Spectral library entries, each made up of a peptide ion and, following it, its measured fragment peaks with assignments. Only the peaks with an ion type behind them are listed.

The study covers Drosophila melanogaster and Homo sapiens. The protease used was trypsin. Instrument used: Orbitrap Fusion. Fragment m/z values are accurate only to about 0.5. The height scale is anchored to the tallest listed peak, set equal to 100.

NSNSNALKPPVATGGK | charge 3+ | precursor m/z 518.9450
129.12/100% y1-H2O
147.10/24% y1
174.09/12% a2
202.09/18% b2
261.13/10% y3
299.10/20% b3-NH3
362.22/12% y4
363.70/43% y8++
433.25/18% y5
576.87/11% y12++
620.37/24% y13++
629.27/22% y7
677.38/24% y14++
684.31/11% b7-NH3
720.85/19% y15++
726.30/82% y8
727.23/30% y8 M+1
Est. probability: 0.99

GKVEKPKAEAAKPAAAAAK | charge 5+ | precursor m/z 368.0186
129.14/100% y1-H2O
147.10/23% y1
169.07/12% b2-NH3
186.11/16% b2
200.08/7% y2-H2O
218.18/16% y2
285.15/8% b3
289.19/14% y3
360.19/8% y4
361.23/2% y4 M+1
502.28/3% y6
542.37/2% b5
555.28/4% b11++
Est. probability: 0.99